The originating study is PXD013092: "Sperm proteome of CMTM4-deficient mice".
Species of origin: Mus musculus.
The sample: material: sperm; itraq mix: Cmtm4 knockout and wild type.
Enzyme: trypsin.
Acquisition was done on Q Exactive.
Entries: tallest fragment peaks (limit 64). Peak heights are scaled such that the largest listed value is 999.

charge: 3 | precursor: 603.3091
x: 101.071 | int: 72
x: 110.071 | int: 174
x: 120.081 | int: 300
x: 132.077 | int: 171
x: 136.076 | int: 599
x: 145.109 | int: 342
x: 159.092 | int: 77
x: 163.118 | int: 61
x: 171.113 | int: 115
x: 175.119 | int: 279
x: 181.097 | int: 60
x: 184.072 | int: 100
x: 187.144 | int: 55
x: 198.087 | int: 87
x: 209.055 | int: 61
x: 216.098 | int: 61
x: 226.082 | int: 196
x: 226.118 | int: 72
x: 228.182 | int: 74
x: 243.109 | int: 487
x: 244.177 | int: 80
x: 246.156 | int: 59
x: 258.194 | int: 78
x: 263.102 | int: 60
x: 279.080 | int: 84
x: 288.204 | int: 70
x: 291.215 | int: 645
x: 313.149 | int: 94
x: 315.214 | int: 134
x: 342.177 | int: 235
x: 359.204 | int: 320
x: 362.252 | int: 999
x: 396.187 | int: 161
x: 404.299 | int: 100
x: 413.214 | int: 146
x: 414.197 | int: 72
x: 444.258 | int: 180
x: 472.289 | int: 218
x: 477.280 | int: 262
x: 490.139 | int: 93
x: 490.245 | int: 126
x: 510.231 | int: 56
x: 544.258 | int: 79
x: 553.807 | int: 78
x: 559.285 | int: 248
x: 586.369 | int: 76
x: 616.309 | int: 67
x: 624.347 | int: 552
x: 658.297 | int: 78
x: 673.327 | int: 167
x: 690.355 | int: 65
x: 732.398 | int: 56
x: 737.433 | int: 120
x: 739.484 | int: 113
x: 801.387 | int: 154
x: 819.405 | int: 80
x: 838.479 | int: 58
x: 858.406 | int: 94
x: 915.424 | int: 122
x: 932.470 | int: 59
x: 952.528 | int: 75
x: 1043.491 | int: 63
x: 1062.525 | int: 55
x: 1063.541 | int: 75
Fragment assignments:
101.071: imm Q
120.081: imm F
145.109: cleaved tag
171.113: internal VA
198.087: internal TN-H2O
216.098: internal TN
226.082: b2-NH3
243.109: b2
263.102: internal FD
291.215: y1
313.149: internal NPT
342.177: b3
362.252: y2
396.187: b4-NH3
413.214: b4
414.197: internal PTNT
477.280: y3
544.258: b5
624.347: y4
658.297: b6
737.433: y5
838.479: y6
952.528: y7
First choice: NQVAMNPTNTIFDAK(itraq4)
Posterior probability: 99%
PTMs: an iTRAQ 4-plex tag on K15
Formula: C75[13C]3H126N21[15N]O25S
Theoretical neutral mass: 1806.9056 Da
Precursor mass error: -0.1 ppm
Explained intensity: 52%
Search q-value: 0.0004
Observed mass: 1806.905 Da
Order not fixed by the main ion series: N1-Q2, P7-T8